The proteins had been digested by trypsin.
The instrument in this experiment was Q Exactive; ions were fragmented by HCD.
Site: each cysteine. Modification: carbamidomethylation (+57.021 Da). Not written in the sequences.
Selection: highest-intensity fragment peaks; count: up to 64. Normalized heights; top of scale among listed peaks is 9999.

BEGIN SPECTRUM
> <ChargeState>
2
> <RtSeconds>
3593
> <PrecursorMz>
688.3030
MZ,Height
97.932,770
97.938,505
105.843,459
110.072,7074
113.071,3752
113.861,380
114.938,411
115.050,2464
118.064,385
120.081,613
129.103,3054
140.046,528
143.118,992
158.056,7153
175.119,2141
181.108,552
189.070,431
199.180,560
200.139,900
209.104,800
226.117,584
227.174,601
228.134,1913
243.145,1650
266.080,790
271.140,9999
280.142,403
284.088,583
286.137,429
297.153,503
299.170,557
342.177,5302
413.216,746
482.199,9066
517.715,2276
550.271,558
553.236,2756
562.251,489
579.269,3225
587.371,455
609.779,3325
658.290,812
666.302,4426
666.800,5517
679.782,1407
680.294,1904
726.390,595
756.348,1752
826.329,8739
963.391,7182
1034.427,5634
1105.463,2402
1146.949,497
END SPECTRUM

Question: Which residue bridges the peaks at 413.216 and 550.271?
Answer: The spacing of 137.055 matches histidine (H), whose residue mass is 137.059.

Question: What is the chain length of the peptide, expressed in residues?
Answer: Length: 11 residues.

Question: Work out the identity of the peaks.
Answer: 175.119 = y1 | 579.269 = y4 | 666.302 = y5 | 826.329 = y6 | 963.391 = y7 | 482.199 = y7^2+ | 1034.427 = y8 | 517.715 = y8^2+ | 1105.463 = y9 | 553.236 = y9^2+ | 609.779 = y10^2+ | 158.056 = b1 | 271.140 = b2 | 342.177 = b3 | 413.216 = b4 | 550.271 = b5 | 562.251 = y4-NH3 | 243.145 = a2 | 679.782 = precursor-NH3^2+ | 181.108 = internal-AH-CO | 209.104 = internal-AH | 280.142 = internal-AAH | 110.072 = imm(H) | 120.081 = imm(F)

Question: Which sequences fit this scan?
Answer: (carb)-NLAAHCSPCFR
Est. probability: 0.90

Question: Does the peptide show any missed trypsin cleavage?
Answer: Missed sites: 0.

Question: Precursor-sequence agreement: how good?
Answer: Calculated m/z: 688.3033; error: -0.5 ppm.

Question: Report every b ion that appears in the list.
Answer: b1, b2, b3, b4 and b5.

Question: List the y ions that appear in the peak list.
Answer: y1, y4, y5, y6, y7, y8, y9 and y10.